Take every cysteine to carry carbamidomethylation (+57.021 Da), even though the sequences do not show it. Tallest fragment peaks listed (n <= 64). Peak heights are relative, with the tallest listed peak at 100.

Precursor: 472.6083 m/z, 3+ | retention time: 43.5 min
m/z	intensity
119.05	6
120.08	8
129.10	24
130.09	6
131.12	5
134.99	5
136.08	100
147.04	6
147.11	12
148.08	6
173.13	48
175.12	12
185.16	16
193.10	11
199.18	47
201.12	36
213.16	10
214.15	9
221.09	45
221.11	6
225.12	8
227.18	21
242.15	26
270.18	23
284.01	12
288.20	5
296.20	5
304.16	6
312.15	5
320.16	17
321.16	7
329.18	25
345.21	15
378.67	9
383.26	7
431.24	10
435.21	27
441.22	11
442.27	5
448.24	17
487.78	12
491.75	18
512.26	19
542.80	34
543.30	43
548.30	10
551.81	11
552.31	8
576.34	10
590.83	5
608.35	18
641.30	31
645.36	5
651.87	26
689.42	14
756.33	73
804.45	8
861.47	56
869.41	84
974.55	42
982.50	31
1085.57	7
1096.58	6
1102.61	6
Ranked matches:
- ISLQIGDIKTAEK, 99%
Molecular formula: C62H110N16O21
Error: -0.1 ppm
Matched intensity: 38%
Bonds covered: 10 of 12
Source protein: Trafficking protein particle complex subunit 12 (TRAPPC12, Q8WVT3)
Residues: 589-601
Protein's organism: Homo sapiens
Measured neutral mass: 1414.803 Da
Stretches of unproven order: T10-E12
Peaks accounted for: y1-H2O (129.10), y1-NH3 (130.09), y1 (147.11), a2 (173.13), b2 (201.12), b3-H2O (296.20), y3-H2O (329.18), y6²⁺ (345.21), y8²⁺ (431.24), b4 (442.27), y4 (448.24), y9²⁺ (487.78), y10-H2O²⁺ (542.80), y10-NH3²⁺ (543.30), y10²⁺ (551.81), y5 (576.34), y11²⁺ (608.35), y12²⁺ (651.87), y6 (689.42), y7 (804.45), y8 (861.47), y9 (974.55), y10 (1102.61)

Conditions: The sample comes from Homo sapiens. Digestion was done with trypsin. Fragmentation: HCD.